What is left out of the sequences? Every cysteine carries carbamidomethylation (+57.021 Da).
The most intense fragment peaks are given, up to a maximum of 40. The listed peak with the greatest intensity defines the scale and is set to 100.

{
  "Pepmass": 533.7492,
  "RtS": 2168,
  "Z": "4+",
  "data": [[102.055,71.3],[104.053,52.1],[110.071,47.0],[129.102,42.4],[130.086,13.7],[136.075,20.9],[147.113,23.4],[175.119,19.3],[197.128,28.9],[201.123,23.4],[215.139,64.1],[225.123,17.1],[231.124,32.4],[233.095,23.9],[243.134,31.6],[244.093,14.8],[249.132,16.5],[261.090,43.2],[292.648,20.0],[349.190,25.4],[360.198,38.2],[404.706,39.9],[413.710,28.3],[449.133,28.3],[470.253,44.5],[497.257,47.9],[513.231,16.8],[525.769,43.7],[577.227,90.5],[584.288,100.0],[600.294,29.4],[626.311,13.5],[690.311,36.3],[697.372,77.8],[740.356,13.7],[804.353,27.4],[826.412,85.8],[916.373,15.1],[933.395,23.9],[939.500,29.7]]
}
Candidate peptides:
  KM[Oxidation]EGDLNEMEIQ[Deamidated]LSHANR | almost certain
Mods: oxidation on M2 and deamidation on Q12 | Molecular formula: C86H142N26O33S2 | Calculated mass: 2130.9674 Da | Bond coverage: 11 of 17 | Order not fixed by the main ion series: K1-D5, M9-E10, A16-N17
Peak annotations: 175.119 y1, 360.198 y3, 497.257 y4, 249.132 y4^2+, 584.288 y5, 292.648 y5^2+, 697.372 y6, 349.190 y6^2+, 826.412 y7, 413.710 y7^2+, 939.500 y8, 470.253 y8^2+, 600.294 y10^2+, 577.227 b5, 690.311 b6, 804.353 b7, 933.395 b8, 404.706 y7-H2O^2+, 525.769 y9-H2O^2+, 513.231 b5-CH4SO, 626.311 b6-CH4SO, 740.356 b7-CH4SO, 916.373 b8-NH3, 201.123 int LS, 215.139 int EI-CO, 225.123 int EI-H2O, 233.095 int EM-CO, 243.134 int EI, 244.093 int NE, 261.090 int EM, 449.133 int M[Oxidation]EGD, 102.055 Imm-E, 104.053 Imm-M, 110.071 Imm-H

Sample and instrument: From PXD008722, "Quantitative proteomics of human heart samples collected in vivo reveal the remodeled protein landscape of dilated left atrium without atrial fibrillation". Biological source: Homo sapiens. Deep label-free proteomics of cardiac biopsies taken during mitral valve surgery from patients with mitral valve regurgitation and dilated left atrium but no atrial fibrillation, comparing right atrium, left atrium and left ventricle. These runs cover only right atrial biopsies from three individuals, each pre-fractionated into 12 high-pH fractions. Sample details: material: right atrium biopsy; clinical group: mitral valve regurgitation; fraction: 10. For digestion, trypsin was used. The peptide ions were fragmented by HCD; the mass spectrometer was Q Exactive.